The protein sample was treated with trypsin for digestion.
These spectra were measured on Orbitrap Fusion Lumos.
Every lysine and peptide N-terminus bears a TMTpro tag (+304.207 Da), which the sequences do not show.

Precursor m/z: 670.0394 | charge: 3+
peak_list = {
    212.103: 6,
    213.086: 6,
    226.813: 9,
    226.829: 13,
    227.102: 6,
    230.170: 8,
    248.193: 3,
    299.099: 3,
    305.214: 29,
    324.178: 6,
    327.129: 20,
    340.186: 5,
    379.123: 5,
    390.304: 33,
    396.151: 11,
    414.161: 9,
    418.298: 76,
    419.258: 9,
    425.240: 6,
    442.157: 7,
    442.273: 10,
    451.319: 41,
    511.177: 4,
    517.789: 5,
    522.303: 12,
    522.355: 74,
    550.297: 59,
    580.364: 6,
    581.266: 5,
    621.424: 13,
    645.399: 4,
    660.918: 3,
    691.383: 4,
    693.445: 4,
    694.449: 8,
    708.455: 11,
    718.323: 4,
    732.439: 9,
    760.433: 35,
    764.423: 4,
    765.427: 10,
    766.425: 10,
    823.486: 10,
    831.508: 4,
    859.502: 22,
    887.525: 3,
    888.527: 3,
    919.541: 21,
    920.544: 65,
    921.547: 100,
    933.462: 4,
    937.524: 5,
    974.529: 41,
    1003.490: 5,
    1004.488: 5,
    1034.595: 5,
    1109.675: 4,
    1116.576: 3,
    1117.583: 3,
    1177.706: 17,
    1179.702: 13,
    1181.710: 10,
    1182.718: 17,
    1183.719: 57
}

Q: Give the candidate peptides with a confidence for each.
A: GGMPLVDPNDSVAK 0.99

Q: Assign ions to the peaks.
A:
tag ion: 305.21
int. DPN: 327.13
int. PNDS: 414.16
b2: 419.26
int. PLVD: 425.24
int. DPND: 442.16
y1: 451.32
y7 2+: 517.79
a3: 522.30
y2: 522.36
b3: 550.30
y3: 621.42
y4: 708.46
a5: 732.44
b5: 760.43
y5: 823.49
a6: 831.51
b6: 859.50
y6: 937.52
b7: 974.53

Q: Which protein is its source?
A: High-potential iron-sulfur protein (Bd1802, Q6MM43), residues 50 to 63.

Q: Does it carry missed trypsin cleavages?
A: Missed sites: 0.